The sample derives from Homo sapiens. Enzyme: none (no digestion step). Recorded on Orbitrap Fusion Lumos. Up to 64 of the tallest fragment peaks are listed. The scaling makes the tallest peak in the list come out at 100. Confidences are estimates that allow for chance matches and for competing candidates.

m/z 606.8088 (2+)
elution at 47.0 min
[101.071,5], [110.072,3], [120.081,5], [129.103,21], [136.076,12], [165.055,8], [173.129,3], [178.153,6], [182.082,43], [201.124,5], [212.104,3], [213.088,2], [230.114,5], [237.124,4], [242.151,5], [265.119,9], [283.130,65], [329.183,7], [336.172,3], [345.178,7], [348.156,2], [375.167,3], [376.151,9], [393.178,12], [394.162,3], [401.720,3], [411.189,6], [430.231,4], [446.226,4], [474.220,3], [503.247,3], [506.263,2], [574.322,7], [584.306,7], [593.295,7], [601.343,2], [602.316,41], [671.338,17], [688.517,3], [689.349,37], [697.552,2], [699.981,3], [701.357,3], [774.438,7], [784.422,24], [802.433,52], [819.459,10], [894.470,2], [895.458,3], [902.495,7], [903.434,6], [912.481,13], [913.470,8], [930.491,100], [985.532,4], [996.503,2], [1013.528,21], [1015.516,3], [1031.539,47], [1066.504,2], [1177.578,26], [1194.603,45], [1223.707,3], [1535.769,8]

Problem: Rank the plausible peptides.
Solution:
1. KTDTGVSLQTY | firm

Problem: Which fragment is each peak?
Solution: 101.071 -> Q immonium, 136.076 -> Y immonium, 173.129 -> internal SL-CO, 182.082 -> y1, 201.124 -> internal SL, 212.104 -> internal QT-H2O, 230.114 -> internal QT, 242.151 -> internal LQ, 265.119 -> y2-H2O, 283.130 -> y2, 329.183 -> internal SLQ, 336.172 -> b7-H2O^2, 345.178 -> b3, 393.178 -> y3-H2O, 394.162 -> y3-NH3, 401.720 -> b8^2, 411.189 -> y3, 430.231 -> internal SLQT, 446.226 -> b4, 503.247 -> b5, 506.263 -> y4-H2O, 574.322 -> a6, 584.306 -> b6-H2O, 593.295 -> y5-H2O, 602.316 -> b6, 671.338 -> b7-H2O, 689.349 -> b7, 774.438 -> a8, 784.422 -> b8-H2O, 802.433 -> b8, 902.495 -> a9, 912.481 -> b9-H2O, 913.470 -> b9-NH3, 930.491 -> b9, 1013.528 -> b10-H2O, 1031.539 -> b10, 1066.504 -> y10-H2O

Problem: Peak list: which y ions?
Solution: y1, y2 and y3.

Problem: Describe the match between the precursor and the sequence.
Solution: m/z (calc) = 606.8090; error = -0.3 ppm.